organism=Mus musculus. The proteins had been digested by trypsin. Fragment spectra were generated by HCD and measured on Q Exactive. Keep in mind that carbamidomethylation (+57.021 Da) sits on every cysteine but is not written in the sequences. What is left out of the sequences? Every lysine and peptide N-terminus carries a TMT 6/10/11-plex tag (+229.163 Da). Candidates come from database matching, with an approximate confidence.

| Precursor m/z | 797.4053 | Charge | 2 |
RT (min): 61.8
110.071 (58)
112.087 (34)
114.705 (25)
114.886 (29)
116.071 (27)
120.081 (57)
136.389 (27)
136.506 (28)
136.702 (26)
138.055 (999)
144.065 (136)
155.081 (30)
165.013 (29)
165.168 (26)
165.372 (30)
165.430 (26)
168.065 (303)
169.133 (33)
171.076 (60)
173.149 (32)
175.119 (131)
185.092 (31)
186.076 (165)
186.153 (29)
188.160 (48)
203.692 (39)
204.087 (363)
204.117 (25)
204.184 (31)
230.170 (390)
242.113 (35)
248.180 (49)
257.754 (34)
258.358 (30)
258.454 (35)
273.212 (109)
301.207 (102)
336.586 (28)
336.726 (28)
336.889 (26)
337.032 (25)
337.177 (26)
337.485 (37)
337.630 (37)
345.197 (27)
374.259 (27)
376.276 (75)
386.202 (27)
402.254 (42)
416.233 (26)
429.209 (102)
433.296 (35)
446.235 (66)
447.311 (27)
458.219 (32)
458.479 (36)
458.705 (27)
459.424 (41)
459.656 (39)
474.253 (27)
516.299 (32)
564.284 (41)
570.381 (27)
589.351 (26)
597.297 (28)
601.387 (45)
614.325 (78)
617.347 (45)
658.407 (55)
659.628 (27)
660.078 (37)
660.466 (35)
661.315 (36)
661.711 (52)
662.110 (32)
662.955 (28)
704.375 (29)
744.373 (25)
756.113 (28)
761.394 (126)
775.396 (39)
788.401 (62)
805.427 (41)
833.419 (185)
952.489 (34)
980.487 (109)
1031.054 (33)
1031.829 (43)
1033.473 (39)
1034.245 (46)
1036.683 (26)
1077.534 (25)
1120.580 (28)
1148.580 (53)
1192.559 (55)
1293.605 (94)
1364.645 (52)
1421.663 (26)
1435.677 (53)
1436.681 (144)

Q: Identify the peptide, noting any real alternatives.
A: ATGGTSEFPAPSSR [0.99]

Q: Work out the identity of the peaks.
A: {"Imm-R-NH3": 112.087, "Imm-F": 120.081, "y1+": 175.119, "tag ion": 230.170, "a1+": 273.212, "b1+": 301.207, "a2+": 374.259, "b2+": 402.254, "y4-NH3+": 429.209, "y4+": 446.235, "b4+": 516.299, "a5+": 589.351, "y6-NH3+": 597.297, "y6+": 614.325, "b5+": 617.347, "b6+": 704.375, "y7-NH3+": 744.373, "y7+": 761.394, "prec-H2O++": 788.401, "a7+": 805.427, "b7+": 833.419, "a8+": 952.489, "b8+": 980.487, "b9+": 1077.534, "a10+": 1120.580, "b10+": 1148.580, "y12+": 1192.559, "y13+": 1293.605}

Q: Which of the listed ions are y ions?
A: y1, y4, y6, y7, y12 and y13.

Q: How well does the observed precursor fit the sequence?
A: The computed m/z is 797.4071; the error is therefore -2.3 ppm.

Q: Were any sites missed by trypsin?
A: Missed cleavages: none.